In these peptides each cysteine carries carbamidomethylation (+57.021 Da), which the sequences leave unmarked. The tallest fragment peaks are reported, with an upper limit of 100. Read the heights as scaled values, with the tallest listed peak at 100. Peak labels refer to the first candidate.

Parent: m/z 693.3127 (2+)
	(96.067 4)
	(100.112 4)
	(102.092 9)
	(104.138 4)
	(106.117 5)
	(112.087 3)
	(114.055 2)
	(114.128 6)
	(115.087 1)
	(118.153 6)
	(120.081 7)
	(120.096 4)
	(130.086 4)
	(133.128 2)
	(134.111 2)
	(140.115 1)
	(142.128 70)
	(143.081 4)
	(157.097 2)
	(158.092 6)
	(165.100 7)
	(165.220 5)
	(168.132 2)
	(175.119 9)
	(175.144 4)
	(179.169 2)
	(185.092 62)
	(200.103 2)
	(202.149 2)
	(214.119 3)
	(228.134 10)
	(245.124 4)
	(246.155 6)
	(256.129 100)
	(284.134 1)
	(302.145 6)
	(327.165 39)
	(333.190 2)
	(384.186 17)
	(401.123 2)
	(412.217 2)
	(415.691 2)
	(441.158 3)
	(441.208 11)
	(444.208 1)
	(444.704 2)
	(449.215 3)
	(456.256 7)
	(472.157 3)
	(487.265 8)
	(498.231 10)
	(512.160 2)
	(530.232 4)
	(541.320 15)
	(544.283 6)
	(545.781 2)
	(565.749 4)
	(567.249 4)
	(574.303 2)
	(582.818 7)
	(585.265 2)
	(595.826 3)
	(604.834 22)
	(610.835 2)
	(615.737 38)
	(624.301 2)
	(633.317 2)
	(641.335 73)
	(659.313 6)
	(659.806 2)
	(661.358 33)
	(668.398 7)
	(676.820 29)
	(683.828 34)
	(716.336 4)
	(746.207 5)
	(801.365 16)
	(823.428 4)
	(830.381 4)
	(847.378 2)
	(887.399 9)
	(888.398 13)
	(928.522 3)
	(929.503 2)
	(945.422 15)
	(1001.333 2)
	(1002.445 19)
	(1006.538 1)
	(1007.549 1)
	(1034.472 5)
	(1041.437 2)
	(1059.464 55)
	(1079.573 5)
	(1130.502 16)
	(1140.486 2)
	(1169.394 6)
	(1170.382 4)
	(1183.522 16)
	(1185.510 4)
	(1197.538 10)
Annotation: 175.119 y1; 246.155 y2; 333.190 y3; 487.265 y5; 544.283 y6; 641.335 y7; 801.365 y8; 888.398 y9; 444.704 y9 2+; 945.422 y10; 1002.445 y11; 1059.464 y12; 530.232 y12 2+; 1130.502 y13; 565.749 y13 2+; 114.055 b1; 185.092 b2; 256.129 b3; 327.165 b4; 384.186 b5; 441.208 b6; 498.231 b7; 585.265 b8; 1140.486 b14; 158.092 y1-NH3; 624.301 y7-NH3; 1041.437 y12-H2O; 1183.522 y14-H2O; 567.249 b8-H2O; 157.097 a2; 228.134 a3; 115.087 int(AA-CO); 143.081 int(AA); 200.103 int(AAG); 214.119 int(AAA); 112.087 immonium R-NH3
Matches:
1) [Acetyl]-AAAAGGGSCPGPGSAR, confident, 99%
Mass error: -3.3 ppm
Share of listed intensity explained: 54%
Backbone bonds with an ion: 14 of 15
Observed mass: 1384.611 Da
Order not fixed by the main ion series: P12-G13

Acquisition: Sample origin: Homo sapiens. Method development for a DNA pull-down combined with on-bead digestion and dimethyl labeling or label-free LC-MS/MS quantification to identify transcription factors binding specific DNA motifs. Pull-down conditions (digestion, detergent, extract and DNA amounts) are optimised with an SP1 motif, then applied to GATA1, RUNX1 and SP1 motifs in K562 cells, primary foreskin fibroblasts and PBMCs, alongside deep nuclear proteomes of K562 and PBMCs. Sample details: method: dimethyl labeling, reverse. Digestion: trypsin. How were the ions fragmented? By HCD.